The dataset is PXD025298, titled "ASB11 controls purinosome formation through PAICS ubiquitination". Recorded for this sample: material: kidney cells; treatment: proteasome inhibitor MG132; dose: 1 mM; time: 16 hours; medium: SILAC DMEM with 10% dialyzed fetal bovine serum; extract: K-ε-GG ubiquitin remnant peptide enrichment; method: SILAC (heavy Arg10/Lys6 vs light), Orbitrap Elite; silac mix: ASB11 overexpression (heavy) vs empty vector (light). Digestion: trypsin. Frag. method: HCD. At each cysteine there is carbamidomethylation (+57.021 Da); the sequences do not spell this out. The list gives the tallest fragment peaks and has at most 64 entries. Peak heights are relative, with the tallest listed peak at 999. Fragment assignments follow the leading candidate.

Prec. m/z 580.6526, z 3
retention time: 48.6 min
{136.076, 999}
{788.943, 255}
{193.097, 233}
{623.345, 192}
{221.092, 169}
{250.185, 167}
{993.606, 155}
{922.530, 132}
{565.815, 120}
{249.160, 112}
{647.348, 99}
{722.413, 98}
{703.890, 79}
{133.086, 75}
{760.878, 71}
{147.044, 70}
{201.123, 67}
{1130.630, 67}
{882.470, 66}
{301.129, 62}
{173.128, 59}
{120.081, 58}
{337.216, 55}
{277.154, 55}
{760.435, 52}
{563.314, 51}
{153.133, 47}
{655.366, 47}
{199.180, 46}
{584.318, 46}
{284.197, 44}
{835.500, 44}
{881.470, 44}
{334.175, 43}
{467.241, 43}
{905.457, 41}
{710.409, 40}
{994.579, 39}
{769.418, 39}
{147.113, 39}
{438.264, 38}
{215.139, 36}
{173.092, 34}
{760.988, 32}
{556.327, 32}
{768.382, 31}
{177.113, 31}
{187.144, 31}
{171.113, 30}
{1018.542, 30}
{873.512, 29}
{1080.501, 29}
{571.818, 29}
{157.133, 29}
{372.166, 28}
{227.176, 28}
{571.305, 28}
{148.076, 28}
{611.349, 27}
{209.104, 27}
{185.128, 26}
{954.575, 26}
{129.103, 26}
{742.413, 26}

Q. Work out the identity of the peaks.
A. immonium Y at 136.076, y1 at 153.133, internal-GL at 171.113, internal-SL-CO at 173.128, a2 at 193.097, internal-LI-CO at 199.180, internal-SL at 201.123, internal-HA at 209.104, b2 at 221.092, internal-LI at 227.176, internal-IY-CO at 249.160, y2 at 250.185, internal-IY at 277.154, internal-GLI at 284.197, internal-YH at 301.129, b3 at 334.175, y3 at 337.216, internal-YHA at 372.166, y4 at 438.264, y11++ at 565.815, y6 at 623.345, y12++ at 647.348, y13++ at 703.890, y7 at 722.413, y14++ at 760.435, y15++ at 788.943, y8 at 835.500, b8 at 905.457, y9 at 922.530, b9 at 1018.542, y11 at 1130.630

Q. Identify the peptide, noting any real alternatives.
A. YGLIYHASLVGQTSPK(+6.02)
Confidence: confident, 99%